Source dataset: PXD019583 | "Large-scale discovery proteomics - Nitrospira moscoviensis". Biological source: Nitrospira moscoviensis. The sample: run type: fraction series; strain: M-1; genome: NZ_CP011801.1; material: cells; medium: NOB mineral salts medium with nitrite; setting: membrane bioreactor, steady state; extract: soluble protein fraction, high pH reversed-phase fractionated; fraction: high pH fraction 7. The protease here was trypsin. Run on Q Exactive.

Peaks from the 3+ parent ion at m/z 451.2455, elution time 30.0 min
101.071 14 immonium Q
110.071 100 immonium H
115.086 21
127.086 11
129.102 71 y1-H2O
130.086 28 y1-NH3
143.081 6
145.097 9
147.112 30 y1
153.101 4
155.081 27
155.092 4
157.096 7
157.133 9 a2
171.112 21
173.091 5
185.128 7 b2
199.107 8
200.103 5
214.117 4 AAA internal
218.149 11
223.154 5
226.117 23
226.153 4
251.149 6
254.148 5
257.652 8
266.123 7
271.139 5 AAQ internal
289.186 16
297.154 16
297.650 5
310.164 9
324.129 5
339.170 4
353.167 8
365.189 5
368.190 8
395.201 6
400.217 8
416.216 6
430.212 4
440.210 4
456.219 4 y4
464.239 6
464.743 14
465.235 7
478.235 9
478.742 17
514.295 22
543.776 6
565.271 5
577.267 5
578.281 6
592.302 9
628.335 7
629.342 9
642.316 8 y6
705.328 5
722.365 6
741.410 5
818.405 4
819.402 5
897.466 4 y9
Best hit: LAAAQAALSVHDGK 90%
Theoretical neutral mass: 1350.7256 Da | Mass error: -8.0 ppm | Explained intensity: 39% | Taxon: Nitrospira moscoviensis | Order taken from the database: L1-A2, A3-Q5, A6-L8, S9-V10, H11-G13